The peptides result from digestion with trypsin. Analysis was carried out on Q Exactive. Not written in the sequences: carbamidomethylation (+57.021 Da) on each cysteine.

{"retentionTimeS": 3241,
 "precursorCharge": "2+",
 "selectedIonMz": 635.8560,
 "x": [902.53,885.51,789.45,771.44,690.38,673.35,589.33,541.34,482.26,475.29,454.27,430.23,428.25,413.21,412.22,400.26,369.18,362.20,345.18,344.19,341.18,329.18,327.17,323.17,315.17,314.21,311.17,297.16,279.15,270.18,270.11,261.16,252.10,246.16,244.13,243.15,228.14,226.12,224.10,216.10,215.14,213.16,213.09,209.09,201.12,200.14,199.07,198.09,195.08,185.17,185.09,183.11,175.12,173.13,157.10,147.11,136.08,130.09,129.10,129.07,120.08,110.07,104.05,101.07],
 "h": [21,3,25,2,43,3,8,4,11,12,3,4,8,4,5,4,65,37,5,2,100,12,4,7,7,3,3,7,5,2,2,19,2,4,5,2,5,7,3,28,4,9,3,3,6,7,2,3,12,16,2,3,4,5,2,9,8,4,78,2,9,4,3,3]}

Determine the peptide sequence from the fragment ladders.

The precursor has m/z 635.8560 and charge 2+, which gives a neutral mass of 1269.697 Da.

Here is the y series, read from the C-terminus and starting from water plus a proton (19.018):
y1 147.11: +128.09 = K
y2 261.16: +114.05 = N
y3 362.20: +101.04 = T
y4 475.29: +113.09 = L/I
y5 589.33: +114.04 = N
y6 690.38: +101.05 = T
y7 789.45: +99.07 = V
y8 902.53: +113.08 = L/I
From the last y ion to the whole peptide (MH+): 368.17 = a gap of unknown composition

From a start of one proton (1.007), the b ions read from the N-terminal end:
b2 213.09: +212.08 = a gap that could be D + P
b3 270.11: +57.02 = G
b4 369.18: +99.07 = V
b5 482.26: +113.08 = L/I

Putting the steps together: [gap 212.08]GVLVTNLTNK. This is not a full sequence. Read L as L or I.

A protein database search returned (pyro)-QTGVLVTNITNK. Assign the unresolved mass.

212.08: (pyro)-QT, 212.080 by calculation
Its calculated mass is 1269.693 Da, and the precursor gives 1269.697.

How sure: high, 99%
Annotation:
101.07 Q immonium
129.10 y1-H2O
130.09 y1-NH3
147.11 y1
157.10 internal GV
173.13 internal VT-CO
183.11 internal VT-H2O
185.09 a2
185.17 internal VL-CO
195.08 b2-H2O
198.09 internal TN-H2O
200.14 internal NI-CO
201.12 internal VT
213.09 b2
213.16 internal VL
215.14 internal IT
216.10 internal TN
228.14 internal NI
243.15 y2-H2O
244.13 y2-NH3
252.10 b3-H2O
261.16 y2
270.11 b3
270.18 internal GVL
297.16 internal VTN-H2O
311.17 internal TNI-H2O
314.21 internal LVT
315.17 internal VTN
329.18 internal TNI
341.18 a4
344.19 y3-H2O
345.18 y3-NH3
362.20 y3
369.18 b4
428.25 internal LVTN
430.23 internal TNIT
454.27 a5
475.29 y4
482.26 b5
589.33 y5
673.35 y6-NH3
690.38 y6
771.44 y7-H2O
789.45 y7
885.51 y8-NH3
902.53 y8